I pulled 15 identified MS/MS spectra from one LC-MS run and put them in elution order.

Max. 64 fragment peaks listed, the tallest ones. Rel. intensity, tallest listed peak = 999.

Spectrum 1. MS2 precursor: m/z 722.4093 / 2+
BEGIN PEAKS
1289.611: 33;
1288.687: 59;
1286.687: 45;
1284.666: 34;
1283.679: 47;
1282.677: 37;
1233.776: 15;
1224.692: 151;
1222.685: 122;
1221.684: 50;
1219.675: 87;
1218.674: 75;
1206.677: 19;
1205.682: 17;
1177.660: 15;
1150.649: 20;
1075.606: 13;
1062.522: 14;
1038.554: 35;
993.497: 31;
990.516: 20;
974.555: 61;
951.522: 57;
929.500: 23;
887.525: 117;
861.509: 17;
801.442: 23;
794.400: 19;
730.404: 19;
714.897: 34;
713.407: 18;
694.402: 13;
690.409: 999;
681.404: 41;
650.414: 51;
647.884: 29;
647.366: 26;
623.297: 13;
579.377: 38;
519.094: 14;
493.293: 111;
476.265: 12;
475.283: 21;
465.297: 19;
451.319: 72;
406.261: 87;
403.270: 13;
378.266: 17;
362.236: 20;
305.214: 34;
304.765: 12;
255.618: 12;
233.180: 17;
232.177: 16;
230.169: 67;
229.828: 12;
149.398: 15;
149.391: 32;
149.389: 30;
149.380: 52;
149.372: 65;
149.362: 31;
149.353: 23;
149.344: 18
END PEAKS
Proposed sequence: (+304.21)-TSPGM(+15.99)AQK(+304.21) (high, 99%)
Peak identities:
ion	m/z
p-64^2	690.409
y6-64	887.525
b2	493.293
b1	406.261
y1	451.319
y7-64	974.555
y6	951.522
y3	650.414
y2	579.377
y7	1038.554
intact tag	305.214
b7	993.497
b4	647.366
b7-64	929.500
b6-64	801.442
b2-18	475.283
a2	465.297
b5	794.400
b5-64	730.404
p-18^2	713.407
a1	378.266
y6^2	476.265

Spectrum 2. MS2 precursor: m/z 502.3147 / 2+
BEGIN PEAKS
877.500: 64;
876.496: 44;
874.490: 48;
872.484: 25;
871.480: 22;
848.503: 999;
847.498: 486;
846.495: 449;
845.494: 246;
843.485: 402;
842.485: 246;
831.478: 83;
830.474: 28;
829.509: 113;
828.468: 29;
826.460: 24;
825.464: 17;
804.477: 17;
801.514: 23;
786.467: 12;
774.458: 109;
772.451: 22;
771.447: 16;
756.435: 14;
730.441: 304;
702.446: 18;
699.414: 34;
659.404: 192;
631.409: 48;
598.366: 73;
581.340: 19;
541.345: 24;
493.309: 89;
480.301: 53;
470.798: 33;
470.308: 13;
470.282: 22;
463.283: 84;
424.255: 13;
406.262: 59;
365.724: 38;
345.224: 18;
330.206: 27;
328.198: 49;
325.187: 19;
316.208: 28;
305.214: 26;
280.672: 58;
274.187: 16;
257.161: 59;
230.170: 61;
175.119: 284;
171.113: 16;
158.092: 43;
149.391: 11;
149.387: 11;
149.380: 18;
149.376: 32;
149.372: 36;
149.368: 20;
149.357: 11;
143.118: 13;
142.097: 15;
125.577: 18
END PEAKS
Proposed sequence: (+304.21)-TGPVAVR (high, 99%)
Peak identities:
ion	m/z
b5	730.441
y1	175.119
b4	659.404
b6	829.509
p-18^2	493.309
b2	463.283
y6	598.366
b1	406.262
y2-17	257.161
y3-17	328.198
a4	631.409
y1-17	158.092
intact tag	305.214
y5	541.345
a6	801.514
GPVA internal	325.187
y6-17	581.340
y3	345.224
a5	702.446
y2	274.187

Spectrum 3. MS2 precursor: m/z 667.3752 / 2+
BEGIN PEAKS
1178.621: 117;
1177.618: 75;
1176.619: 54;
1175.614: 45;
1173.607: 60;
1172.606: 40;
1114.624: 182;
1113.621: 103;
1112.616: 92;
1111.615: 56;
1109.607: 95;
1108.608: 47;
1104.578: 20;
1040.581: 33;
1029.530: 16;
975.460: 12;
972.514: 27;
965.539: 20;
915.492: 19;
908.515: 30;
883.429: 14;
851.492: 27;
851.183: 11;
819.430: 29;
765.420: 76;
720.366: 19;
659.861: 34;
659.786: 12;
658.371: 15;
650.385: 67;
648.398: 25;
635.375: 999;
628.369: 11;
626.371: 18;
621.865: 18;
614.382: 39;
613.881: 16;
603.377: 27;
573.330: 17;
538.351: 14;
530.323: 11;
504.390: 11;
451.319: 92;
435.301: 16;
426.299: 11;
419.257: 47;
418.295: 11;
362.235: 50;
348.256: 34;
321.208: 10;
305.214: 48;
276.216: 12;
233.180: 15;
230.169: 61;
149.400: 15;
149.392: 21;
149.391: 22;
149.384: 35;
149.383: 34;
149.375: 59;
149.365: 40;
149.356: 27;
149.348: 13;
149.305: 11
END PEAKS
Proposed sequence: (+304.21)-GGPGM(+15.99)YK(+304.21) (fairly high, 90%)
Peak identities:
ion	m/z
p-64^2	635.375
y1	451.319
b1	362.235
intact tag	305.214
b2	419.257
y2	614.382
y6-64	908.515
b6-64	819.430
y5-64	851.492
y6	972.514
y5	915.492
b5	720.366
b4	573.330
p-18^2	658.371
b6	883.429

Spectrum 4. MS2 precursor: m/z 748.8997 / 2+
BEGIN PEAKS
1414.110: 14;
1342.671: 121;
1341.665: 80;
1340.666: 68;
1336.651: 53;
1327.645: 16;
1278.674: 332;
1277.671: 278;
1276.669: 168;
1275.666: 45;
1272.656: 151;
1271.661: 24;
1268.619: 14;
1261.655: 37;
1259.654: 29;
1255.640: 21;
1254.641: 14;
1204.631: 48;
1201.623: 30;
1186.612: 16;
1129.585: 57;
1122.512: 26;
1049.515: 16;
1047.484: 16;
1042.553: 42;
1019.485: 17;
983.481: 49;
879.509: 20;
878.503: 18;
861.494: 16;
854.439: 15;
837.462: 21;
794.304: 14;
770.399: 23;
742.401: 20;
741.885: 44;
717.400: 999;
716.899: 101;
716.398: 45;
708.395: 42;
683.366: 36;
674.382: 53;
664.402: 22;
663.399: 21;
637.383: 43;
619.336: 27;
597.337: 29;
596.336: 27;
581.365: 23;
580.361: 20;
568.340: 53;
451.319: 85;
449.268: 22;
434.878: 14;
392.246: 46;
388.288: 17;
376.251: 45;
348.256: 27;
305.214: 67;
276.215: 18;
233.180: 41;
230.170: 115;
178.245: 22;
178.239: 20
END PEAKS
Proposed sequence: (+304.21)-SGFSSM(+15.99)EK(+304.21) (fairly high, 90%)
Peak identities:
ion	m/z
p-64^2	716.899
y1	451.319
intact tag	305.214
a3	568.340
b1	392.246
b4	683.366
b3	596.336
b5	770.399
b2	449.268
y5-64	837.462
y3-64	663.399
y2	580.361
a5	742.401

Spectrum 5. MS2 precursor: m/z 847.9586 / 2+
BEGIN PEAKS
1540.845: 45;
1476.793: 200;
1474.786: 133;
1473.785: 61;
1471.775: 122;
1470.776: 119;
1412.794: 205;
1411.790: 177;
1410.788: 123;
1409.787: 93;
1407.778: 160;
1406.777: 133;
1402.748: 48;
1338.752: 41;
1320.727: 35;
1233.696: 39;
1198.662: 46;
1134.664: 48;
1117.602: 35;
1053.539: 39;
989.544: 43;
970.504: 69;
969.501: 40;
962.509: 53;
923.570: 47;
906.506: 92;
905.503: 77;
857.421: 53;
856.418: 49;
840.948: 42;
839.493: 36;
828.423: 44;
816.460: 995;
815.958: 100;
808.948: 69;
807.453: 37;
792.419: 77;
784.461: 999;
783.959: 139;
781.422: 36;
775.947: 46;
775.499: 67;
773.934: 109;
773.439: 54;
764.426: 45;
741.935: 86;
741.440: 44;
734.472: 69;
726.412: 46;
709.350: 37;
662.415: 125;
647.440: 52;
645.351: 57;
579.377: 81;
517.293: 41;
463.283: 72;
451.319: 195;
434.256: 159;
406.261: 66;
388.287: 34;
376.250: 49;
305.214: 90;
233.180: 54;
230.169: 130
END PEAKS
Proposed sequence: (+304.21)-EM(+15.99)QFLM(+15.99)QK(+304.21) (fairly high, 90%)
Peak identities:
ion	m/z
y1	451.319
b1	434.256
y3-64	662.415
p-64^2	815.958
intact tag	305.214
y2	579.377
b4-64	792.419
b5-64	905.503
y4-64	775.499
a1	406.261
b3-64	645.351
b4 iso1	857.421
b4	856.418
y3	726.412
a4	828.423
b2-64	517.293
b5	969.501
b3	709.350
y4	839.493

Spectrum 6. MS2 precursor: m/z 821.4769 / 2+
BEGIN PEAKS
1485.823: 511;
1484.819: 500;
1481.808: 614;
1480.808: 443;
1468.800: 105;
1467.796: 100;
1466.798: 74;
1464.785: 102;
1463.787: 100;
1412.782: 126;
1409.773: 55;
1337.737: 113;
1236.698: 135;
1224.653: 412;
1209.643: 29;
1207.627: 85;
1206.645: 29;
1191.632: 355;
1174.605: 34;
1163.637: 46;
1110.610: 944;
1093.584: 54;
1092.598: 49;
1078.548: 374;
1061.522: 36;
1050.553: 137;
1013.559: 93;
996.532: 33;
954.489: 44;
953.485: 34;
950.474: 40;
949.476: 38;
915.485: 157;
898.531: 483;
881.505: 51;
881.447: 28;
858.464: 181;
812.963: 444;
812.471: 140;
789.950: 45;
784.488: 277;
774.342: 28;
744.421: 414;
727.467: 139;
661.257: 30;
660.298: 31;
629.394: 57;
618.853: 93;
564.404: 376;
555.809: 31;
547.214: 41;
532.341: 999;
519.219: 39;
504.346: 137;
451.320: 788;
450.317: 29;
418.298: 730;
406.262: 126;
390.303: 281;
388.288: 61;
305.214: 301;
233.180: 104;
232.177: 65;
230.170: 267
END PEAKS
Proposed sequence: (+304.21)-LNPDNGYIK(+304.21) (high, 99%)
Peak identities:
ion	m/z
b2	532.341
y7	1110.610
y1	451.320
b1	418.298
y5	898.531
p-17^2	812.963
b4	744.421
y8	1224.653
y2	564.404
b7	1078.548
b8	1191.632
intact tag	305.214
a1	390.303
y4	784.488
b5	858.464
b6	915.485
p-18^2	812.471
y3	727.467
a7	1050.553
a2	504.346
y6	1013.559
y8-17	1207.627
b3	629.394
y7-17	1093.584
y5-17	881.505
y7-18	1092.598
a8	1163.637
PDNGY internal	547.214
b7-17	1061.522
b8-17	1174.605
y6-17	996.532
y7^2	555.809
PDNGYI internal	660.298
y8-18	1206.645

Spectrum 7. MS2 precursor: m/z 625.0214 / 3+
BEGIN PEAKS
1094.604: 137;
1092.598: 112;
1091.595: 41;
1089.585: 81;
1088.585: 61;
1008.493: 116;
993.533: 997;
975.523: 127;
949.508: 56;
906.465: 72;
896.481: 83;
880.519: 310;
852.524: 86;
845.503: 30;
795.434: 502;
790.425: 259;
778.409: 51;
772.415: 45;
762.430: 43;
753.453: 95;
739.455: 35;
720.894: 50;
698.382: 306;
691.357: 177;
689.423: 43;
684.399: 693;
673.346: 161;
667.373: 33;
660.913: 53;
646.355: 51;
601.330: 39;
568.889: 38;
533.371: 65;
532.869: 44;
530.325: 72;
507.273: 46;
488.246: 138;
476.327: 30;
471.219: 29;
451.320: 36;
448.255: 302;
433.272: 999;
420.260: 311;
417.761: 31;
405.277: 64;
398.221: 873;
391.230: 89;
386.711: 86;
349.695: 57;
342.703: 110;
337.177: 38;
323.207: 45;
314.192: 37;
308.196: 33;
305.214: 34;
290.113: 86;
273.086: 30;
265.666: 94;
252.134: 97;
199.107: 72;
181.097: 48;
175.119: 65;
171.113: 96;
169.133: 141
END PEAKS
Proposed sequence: (+304.21)-QPPGPVPTPPLPSER (high, 99%)
Peak identities:
ion	m/z
b1	433.272
y9	993.533
y7^2	398.221
b4	684.399
y7	795.434
b6	880.519
y6	698.382
PPGPV internal	448.255
y4	488.246
y9-18	975.523
y10	1092.598
PPG internal	252.134
PT-28 internal	171.113
a6	852.524
y8	896.481
PT internal	199.107
b2	530.325
y1	175.119
a1	405.277
y6^2	349.695
y7-17	778.409
y14^2	720.894
PT-18 internal	181.097
y5	601.330
intact tag	305.214
b4-17	667.373
PPL internal	308.196
y4-17	471.219

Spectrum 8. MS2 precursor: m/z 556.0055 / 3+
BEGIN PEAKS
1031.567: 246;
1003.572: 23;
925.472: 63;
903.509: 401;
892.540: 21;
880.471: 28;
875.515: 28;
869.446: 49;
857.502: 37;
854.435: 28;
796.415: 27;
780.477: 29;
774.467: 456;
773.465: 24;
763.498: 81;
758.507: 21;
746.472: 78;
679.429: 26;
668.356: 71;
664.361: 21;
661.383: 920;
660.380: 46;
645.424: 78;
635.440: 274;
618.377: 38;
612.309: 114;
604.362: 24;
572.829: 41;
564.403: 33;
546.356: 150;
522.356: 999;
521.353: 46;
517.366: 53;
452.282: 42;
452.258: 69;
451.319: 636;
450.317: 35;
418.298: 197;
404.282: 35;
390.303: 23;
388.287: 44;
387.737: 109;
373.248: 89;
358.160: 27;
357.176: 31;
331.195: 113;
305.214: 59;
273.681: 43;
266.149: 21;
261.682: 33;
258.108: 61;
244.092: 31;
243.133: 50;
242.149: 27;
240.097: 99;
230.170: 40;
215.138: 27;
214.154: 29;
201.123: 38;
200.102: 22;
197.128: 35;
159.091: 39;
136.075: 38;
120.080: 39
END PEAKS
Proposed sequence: (+304.21)-IQDLEQLAK(+304.21) (high, 99%)
Peak identities:
ion	m/z
y2	522.356
b3	661.383
y1	451.319
b4	774.467
b5	903.509
y3	635.440
b6	1031.567
b1	418.298
b2	546.356
EQ-18 internal	240.097
y4	763.498
y4-17	746.472
EQ internal	258.108
intact tag	305.214
LE internal	243.133
y2^2	261.682
QD internal	244.092
QDL internal	357.176
QL-28 internal	214.154
y5-17	875.515
QL internal	242.149
DLE internal	358.160
LE-28 internal	215.138
a6	1003.572
a1	390.303
y5	892.540

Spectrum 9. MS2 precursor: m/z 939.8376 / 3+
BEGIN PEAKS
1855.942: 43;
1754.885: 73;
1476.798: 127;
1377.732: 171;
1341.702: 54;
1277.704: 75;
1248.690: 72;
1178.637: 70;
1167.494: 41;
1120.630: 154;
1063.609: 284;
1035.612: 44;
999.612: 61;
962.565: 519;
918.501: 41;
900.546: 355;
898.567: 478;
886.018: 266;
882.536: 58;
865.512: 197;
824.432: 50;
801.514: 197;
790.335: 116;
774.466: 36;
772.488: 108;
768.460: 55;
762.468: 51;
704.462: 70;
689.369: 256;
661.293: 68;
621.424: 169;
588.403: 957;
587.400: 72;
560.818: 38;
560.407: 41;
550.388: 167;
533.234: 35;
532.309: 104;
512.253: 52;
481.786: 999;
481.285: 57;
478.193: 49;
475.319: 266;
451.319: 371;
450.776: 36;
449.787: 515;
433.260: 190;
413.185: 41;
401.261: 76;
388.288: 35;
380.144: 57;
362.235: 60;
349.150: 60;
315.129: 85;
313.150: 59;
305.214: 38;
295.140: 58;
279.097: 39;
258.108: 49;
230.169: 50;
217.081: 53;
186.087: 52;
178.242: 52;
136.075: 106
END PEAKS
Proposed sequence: (+304.21)-GLLPSQYGQEVYDTPPM(+15.99)AVK(+304.21) (high, 99%)
Peak identities:
ion	m/z
y6^2	481.786
b3	588.403
y6	962.565
y6-64^2	449.787
y6-64	898.567
y1	451.319
b6	900.546
b7	1063.609
b2	475.319
y5	865.512
y5-64	801.514
y5^2	433.260
b10	1377.732
y3	621.424
y2	550.388
b8	1120.630
b11	1476.798
b5	772.488
Y immonium	136.075
y7^2	532.309
GQE internal	315.129
y5-64^2	401.261
y9-64	1277.704
b13	1754.885
b9	1248.690
y4-64	704.462
y8	1178.637
PSQYGQ internal	661.293
y7-64	999.612
QYG internal	349.150
b1	362.235
PSQ internal	313.150
b6-18	882.536
PSQ-18 internal	295.140
YDT internal	380.144
y4	768.460
y9	1341.702
DT internal	217.081
PPM(+15.99)AV internal	512.253
GQ internal	186.087
YGQE internal	478.193
QE internal	258.108
a7	1035.612
b14	1855.942
PPM(+15.99)A internal	413.185
a3	560.407
p-64^3	918.501
YD internal	279.097
intact tag	305.214
PSQYG internal	533.234

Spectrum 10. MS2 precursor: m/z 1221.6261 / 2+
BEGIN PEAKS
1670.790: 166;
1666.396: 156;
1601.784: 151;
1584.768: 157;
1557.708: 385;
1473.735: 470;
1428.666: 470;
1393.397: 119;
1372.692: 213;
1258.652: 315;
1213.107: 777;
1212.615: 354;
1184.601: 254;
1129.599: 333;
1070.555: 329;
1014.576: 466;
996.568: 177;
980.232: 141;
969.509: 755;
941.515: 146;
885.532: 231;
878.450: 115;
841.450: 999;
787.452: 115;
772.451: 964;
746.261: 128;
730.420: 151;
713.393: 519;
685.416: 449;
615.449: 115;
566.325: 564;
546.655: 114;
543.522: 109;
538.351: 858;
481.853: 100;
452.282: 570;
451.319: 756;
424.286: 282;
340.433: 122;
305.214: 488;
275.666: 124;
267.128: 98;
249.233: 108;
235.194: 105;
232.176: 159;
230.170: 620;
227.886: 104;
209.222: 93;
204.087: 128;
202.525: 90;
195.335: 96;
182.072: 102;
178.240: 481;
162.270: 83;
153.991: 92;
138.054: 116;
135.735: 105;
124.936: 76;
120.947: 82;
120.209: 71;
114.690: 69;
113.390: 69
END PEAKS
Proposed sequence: (+304.21)-FNFQQTNEDELSFSK(+304.21) (high, 99%)
Peak identities:
ion	m/z
b4	841.450
y4	772.451
y2	538.351
p-17^2	1213.107
y1	451.319
b5	969.509
b1	452.282
b2	566.325
b3	713.393
intact tag	305.214
b9	1428.666
y10	1473.735
y6	1014.576
y3	685.416
b10	1557.708
p-18^2	1212.615
y7	1129.599
b6	1070.555
y8	1258.652
a1	424.286
b7	1184.601
y5	885.532
y9	1372.692
y6-18	996.568
b11	1670.790
y11-17	1584.768
y11	1601.784
a5	941.515

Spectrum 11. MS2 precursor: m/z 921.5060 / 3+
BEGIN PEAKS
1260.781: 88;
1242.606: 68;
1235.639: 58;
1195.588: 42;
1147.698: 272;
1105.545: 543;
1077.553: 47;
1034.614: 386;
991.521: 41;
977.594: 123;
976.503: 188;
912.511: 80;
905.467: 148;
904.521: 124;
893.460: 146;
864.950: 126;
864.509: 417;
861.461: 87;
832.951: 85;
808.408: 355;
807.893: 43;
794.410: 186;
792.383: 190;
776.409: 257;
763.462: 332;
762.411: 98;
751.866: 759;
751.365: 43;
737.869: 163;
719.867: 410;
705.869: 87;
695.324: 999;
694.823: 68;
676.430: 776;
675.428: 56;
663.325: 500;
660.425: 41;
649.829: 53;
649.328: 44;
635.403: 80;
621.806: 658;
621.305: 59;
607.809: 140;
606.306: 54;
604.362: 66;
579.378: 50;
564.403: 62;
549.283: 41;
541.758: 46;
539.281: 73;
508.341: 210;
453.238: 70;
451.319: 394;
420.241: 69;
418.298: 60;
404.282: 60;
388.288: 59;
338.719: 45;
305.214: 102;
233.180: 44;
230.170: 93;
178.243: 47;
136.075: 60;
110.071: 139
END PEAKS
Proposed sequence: (+304.21)-DEGWLAEHM(+15.99)LILGITSPAGK(+304.21) (high, 99%)
Peak identities:
ion	m/z
b9^2	695.324
y4	676.430
b10^2	751.866
b8^2	621.806
b7	1105.545
y6	864.509
y1	451.319
y8	1034.614
b11^2	808.408
y5	763.462
y9	1147.698
y2	508.341
b4	792.383
b6	976.503
b5	905.467
b13^2	893.460
H immonium	110.071
b12^2	864.950
y7	977.594
intact tag	305.214
y10	1260.781
b1	420.241
b8	1242.606
b3	606.306
y3	579.378
a7	1077.553
y4^2	338.719
b15-18^2	991.521
b2	549.283

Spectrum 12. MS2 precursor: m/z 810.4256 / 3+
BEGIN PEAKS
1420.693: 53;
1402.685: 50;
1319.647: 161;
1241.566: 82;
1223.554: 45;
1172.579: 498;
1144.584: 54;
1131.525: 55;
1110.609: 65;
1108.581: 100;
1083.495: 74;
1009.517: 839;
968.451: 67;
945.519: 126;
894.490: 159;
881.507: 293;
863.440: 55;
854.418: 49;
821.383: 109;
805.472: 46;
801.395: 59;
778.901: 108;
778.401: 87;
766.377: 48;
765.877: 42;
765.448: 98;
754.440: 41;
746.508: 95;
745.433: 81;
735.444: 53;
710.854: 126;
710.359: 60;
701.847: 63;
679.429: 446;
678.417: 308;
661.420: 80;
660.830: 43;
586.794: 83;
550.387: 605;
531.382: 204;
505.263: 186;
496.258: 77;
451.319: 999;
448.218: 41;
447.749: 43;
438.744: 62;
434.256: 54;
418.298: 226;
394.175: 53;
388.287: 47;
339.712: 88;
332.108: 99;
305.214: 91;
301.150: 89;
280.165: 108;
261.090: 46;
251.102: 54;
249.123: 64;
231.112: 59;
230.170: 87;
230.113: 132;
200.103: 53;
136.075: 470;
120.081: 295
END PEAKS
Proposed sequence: (+304.21)-LLM(+15.99)SEDYFTQAMEVK(+304.21) (high, 99%)
Peak identities:
ion	m/z
y1	451.319
b6	1009.517
y2	550.387
b7	1172.579
Y immonium	136.075
y3	679.429
b3	678.417
F immonium	120.081
y5	881.507
b1	418.298
b2	531.382
b8	1319.647
b5	894.490
TQ internal	230.113
b6-64	945.519
b7-64	1108.581
SED internal	332.108
b4	765.448
intact tag	305.214
TQA internal	301.150
y3-18	661.420
y7	1110.609
FT internal	249.123
FT-18 internal	231.112
a7	1144.584
b9	1420.693
QA internal	200.103
b9-18	1402.685
ME internal	261.090
FTQA internal	448.218

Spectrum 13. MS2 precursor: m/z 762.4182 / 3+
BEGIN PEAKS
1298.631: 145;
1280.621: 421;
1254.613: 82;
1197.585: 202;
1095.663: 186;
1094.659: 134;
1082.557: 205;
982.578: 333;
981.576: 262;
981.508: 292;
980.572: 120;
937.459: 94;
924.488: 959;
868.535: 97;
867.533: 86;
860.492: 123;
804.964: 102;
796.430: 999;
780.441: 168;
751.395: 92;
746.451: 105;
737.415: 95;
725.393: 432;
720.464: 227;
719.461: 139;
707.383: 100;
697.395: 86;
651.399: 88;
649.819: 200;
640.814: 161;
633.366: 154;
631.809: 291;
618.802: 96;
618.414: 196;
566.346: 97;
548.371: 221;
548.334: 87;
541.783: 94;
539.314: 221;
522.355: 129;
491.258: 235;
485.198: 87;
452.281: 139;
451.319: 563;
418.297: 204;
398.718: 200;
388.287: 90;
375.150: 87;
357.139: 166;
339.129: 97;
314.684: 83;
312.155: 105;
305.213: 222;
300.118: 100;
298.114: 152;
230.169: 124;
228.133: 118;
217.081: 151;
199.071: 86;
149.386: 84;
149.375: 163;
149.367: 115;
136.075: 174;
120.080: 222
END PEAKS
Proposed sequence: (+304.21)-AWALNLNGFDVEEAK(+304.21) (fairly high, 90%)
Peak identities:
ion	m/z
y1	451.319
intact tag	305.213
F immonium	120.080
y4	780.441
b3	633.366
y2	522.355
b5	860.492
b4	746.451
y3	651.399

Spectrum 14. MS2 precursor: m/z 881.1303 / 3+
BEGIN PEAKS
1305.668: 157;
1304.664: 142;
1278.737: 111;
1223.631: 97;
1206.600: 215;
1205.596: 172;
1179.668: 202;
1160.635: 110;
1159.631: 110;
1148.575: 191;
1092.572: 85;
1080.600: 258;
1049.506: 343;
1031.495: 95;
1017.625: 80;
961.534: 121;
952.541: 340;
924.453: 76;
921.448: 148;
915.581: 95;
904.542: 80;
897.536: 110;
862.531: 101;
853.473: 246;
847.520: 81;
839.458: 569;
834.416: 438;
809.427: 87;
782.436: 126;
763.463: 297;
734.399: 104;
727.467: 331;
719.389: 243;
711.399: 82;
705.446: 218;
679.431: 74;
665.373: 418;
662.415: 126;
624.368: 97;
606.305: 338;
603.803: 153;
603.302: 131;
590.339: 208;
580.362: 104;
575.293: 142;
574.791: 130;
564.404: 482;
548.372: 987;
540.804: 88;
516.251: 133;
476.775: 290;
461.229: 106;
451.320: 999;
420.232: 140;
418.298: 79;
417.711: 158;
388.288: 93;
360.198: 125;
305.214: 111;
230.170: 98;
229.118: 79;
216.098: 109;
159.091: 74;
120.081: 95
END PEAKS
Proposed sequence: (+304.21)-GEDLDSQVGVIDFSM(+15.99)YLK(+304.21) picked at isotope +1 (fairly high, 90%)
Peak identities:
ion	m/z
y1	451.320
y2	564.404
b5	834.416
b7	1049.506
b3	606.305
y3	727.467
b4	719.389
y7-17	1206.600
b8	1148.575
b9	1205.596
b10 iso1	1305.668
y7-17^2	603.803
b6	921.448
b10	1304.664
y5	961.534
intact tag	305.214
y7-64	1159.631
y7-64 iso1	1160.635
y5-64	897.536
y7	1223.631
b7-18	1031.495
F immonium	120.081

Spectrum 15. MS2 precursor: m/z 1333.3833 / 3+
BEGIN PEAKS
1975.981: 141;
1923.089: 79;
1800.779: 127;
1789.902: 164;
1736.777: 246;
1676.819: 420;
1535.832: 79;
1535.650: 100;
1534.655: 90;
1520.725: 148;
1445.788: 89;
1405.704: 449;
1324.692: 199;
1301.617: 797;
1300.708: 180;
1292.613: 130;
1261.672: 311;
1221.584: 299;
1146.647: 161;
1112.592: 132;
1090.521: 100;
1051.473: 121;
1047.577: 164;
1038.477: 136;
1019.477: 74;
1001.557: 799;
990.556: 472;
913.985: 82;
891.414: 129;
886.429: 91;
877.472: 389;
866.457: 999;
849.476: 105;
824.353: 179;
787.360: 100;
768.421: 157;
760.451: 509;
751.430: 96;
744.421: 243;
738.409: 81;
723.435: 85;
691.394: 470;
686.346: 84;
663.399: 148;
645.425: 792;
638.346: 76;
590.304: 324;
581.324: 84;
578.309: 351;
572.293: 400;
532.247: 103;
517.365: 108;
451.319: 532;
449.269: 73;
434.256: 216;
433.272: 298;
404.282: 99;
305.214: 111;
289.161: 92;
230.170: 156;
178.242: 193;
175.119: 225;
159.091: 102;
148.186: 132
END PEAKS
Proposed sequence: (+304.21)-VLQPPPEQENVQYAGLDFEAILLQPGSPPDK(+304.21) (fairly high, 90%)
Peak identities:
ion	m/z
y7	1001.557
b3	645.425
y1	451.319
y4	760.451
y3	663.399
y8-17	1112.592
intact tag	305.214
b2	517.365
b1	404.282
b11	1535.832

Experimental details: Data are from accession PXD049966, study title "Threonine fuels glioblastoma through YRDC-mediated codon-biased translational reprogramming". The sample is from Homo sapiens. The study asks how threonine and the tRNA t6A-modifying enzyme YRDC support elevated translation in glioblastoma stem cells. Proteomes of patient-derived glioblastoma stem cells grown in control or threonine-altered medium were compared using multiplexed TMTpro labelling. Cell pellets lysed in NP-40 buffer with protease and phosphatase inhibitors; 50 µg protein trypsin-digested, TMTpro labelled, fractionated, and analysed on an Orbitrap Fusion Lumos with MS2 acquisition. Sample details: strain: GSC456; material: glioblastoma stem cells; health: glioblastoma; fraction: 04. The digest was prepared with trypsin. The measurements used Orbitrap Fusion Lumos as the mass spectrometer and HCD for fragmentation.